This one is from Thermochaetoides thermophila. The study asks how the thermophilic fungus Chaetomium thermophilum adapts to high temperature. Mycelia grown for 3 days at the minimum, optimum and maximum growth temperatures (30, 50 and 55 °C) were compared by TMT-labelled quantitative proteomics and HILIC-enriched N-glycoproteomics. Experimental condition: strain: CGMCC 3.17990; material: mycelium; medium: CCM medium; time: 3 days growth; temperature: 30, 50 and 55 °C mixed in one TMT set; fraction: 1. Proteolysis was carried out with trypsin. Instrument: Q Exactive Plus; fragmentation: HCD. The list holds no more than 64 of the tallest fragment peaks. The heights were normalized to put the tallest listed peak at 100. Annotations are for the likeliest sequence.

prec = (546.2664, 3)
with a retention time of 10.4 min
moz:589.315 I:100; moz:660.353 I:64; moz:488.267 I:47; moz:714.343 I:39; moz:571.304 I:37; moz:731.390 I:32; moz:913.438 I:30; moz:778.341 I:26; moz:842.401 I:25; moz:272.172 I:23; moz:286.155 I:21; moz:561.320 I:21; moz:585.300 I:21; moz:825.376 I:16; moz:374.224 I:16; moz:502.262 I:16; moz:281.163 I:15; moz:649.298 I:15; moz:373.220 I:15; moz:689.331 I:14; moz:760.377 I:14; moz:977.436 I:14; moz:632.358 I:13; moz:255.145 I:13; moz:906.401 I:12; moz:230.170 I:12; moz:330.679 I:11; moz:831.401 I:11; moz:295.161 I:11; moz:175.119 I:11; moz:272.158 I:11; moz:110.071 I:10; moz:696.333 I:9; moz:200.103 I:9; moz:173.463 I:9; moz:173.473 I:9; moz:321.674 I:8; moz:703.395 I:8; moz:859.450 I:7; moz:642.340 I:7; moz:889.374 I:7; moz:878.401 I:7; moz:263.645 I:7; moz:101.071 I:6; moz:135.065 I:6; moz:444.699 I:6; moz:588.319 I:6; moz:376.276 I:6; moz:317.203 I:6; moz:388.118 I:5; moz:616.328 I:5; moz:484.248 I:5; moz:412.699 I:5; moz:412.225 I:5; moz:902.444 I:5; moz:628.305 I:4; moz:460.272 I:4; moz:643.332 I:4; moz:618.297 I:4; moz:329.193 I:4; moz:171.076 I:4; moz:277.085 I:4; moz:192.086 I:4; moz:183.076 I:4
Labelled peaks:
101.071  imm Q
175.119  y1
200.103  internal-AQ
230.170  whole tag
255.145  y2-17
272.172  y2
277.085  internal-EM(+15.99)
317.203  b1
373.220  y3
374.224  b2
444.699  y7-18(2+)
460.272  a3
484.248  y4-18
488.267  b3
502.262  y4
561.320  a4
571.304  b4-18
585.300  y5-64
589.315  b4
632.358  a5
642.340  b5-18
643.332  b5-17
649.298  y5
660.353  b5
703.395  a6
714.343  y6-64
731.390  b6
778.341  y6
842.401  y7-64
859.450  b7
889.374  y7-17
906.401  y7
913.438  y8-64
977.436  y8
First choice: (+229.16)-SGNTAAQEM(+15.99)ETPR - 0.99
Elemental formula: C62[13C]4H110N19[15N]O26S
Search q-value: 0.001
Stretches of unproven order: none